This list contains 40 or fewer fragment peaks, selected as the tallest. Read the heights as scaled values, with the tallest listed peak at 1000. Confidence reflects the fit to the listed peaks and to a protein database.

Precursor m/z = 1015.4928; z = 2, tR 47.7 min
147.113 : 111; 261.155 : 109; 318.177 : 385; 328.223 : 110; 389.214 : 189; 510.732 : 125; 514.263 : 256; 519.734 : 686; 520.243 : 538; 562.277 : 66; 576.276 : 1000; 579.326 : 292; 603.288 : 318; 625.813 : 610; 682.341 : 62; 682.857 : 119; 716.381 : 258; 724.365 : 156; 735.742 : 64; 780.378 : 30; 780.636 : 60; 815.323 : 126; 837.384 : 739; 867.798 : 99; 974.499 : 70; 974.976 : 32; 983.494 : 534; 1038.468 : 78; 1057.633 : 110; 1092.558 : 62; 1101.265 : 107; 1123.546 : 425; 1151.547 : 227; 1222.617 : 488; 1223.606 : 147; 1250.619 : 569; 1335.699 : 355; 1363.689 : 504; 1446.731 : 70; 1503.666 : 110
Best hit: ELRDHADSNIVIM(+15.99)MAGNK (55%); ELRDHADSNIVIMM(+15.99)AGNK (40%)
Labelled peaks for the leading candidate: 147.11 -> y1, 261.16 -> y2, 318.18 -> y3, 389.21 -> y4, 510.73 -> b9-H2O(2+), 514.26 -> b4, 519.73 -> b9(2+), 576.28 -> b10(2+), 603.29 -> y6-CH4SO, 625.81 -> b11(2+), 716.38 -> y7-CH4SO, 780.38 -> y7, 837.38 -> b7, 983.49 -> precursor-CH4SO(2+), 1038.47 -> b9, 1123.55 -> a10, 1151.55 -> b10, 1222.62 -> a11, 1250.62 -> b11, 1335.70 -> a12, 1363.69 -> b12, 1446.73 -> b13-CH4SO

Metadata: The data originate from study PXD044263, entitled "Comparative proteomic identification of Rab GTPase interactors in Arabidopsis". Organism of origin: Arabidopsis thaliana. The sample was digested using trypsin. The data come from Q Exactive.